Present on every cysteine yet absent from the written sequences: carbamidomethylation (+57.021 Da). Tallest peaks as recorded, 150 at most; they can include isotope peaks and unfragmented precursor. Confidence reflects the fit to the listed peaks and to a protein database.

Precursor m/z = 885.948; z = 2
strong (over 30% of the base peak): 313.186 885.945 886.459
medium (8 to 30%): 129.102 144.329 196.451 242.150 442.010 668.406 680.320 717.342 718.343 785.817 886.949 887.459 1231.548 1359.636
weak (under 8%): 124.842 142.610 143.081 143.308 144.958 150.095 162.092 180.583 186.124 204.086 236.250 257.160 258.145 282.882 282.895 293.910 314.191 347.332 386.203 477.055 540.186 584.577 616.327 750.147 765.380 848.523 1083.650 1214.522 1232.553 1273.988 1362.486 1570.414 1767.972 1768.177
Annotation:
* 129.102 = y1-18
* 143.081 = b2
* 242.150 = b3
* 257.160 = y2-18
* 258.145 = y2-17
* 313.186 = b4
* 314.191 = b4 13C
* 386.203 = y3-18
* 668.406 = b7
* 680.320 = y11^2
* 717.342 = y6
* 718.343 = y6 13C
* 765.380 = y13^2
* 885.945 = parent^2
* 1214.522 = y10-17
* 1231.548 = y10
* 1232.553 = y10 13C
* 1359.636 = y11
Putative IDs:
1. AAVAVKQEQEPSEEQK: probable
Chemical formula: C74H123N21O29
Intensity explained: 40%
Cleavages seen: 7 of 15
Protein match: protein disulfide-isomerase (TXNDC5, A0A671VRA8)
Position in protein: 299-314
Stretches of unproven order: E8-E10, P11-K16

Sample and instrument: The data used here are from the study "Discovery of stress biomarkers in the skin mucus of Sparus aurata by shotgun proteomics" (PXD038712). The sample derives from Sparus aurata. The sample: material: skin mucus; treatment: hypoxia. Peptides were produced with trypsin as the protease. Tandem mass spectra were obtained on Q Exactive.